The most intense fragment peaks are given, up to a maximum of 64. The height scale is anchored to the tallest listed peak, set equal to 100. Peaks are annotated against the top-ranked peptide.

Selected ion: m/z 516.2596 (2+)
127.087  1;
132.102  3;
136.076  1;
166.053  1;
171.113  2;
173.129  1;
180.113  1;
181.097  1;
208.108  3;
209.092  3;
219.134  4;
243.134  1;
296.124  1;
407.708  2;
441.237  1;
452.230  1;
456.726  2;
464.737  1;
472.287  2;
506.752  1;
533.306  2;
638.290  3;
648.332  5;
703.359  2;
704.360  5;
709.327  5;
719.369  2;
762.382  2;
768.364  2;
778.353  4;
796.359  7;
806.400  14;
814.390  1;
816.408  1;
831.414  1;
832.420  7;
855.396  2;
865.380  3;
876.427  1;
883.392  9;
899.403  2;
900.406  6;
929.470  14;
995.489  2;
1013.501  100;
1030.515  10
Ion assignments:
* 132.102 = y1
* 219.134 = y2
* 533.306 = y5
* 648.332 = y6
* 719.369 = y7
* 806.400 = y8
* 452.230 = y9²⁺
* 208.108 = b2-H2O
* 209.092 = b2-NH3
* 296.124 = b3-NH3
* 638.290 = b6-NH3
* 709.327 = b7-NH3
* 796.359 = b8-NH3
* 883.392 = b9-NH3
Suggested sequence: QPSADRASSL, probability 0.99
Mods: none
Calculated monoisotopic mass: 1030.5043 Da
Explained intensity: 25%
Bond coverage: 7 of 9
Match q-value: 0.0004
From protein: Pleckstrin homology domain-containing family O member 1 (PLEKHO1, Q53GL0)
Residues: 231-240
Neutral mass: 1030.505 Da

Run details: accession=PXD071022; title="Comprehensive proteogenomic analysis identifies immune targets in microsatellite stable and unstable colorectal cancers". Sample source (organism): Homo sapiens. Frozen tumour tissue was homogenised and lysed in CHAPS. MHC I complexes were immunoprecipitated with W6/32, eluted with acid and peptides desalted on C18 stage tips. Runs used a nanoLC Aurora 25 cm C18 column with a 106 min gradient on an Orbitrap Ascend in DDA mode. The workflow contained no protease digestion step. Tandem mass spectra were obtained on Orbitrap Ascend.